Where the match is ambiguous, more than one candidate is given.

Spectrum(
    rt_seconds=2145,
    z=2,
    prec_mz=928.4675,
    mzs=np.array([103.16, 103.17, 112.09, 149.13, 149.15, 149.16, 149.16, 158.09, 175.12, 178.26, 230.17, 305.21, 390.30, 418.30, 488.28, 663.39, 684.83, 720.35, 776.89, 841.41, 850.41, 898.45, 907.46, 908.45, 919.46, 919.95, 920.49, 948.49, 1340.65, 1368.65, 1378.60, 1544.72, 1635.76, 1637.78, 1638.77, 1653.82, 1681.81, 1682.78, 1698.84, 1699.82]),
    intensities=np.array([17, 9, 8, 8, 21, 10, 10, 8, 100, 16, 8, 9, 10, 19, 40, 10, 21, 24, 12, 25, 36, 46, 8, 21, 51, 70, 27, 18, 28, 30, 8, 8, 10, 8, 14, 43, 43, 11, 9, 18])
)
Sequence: [TMTpro]-IGGHGAEYGAEALER and a sodium ion in place of a proton (+21.982 Da), position not fixed by the fragments
Reliability: 40%
Other contenders: another sequence or form (60%)
Fragment matches: y1 +R (175.12), y4 +ALE (488.28), y8 (908.45), b1 +[TMTpro]-I (418.30), b7 (948.49), b11 (1368.65), b11++ (684.83), b12++ +A (720.35), b13++ +L (776.89), b14 +E (1681.81), b14++ (841.41), y1-NH3 (158.09), a1 (390.30), a7 (920.49), a11 (1340.65), a14 (1653.82), p-H2O++ (919.46), p-NH3++ (919.95), R-NH3 immonium (112.09), intact tag (305.21)

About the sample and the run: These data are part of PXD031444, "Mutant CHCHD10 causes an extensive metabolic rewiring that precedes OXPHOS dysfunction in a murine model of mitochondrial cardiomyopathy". The material is from Mus musculus. Recorded for this sample: material: heart. enzyme=trypsin. How were the spectra acquired? On Orbitrap Fusion Lumos, using HCD.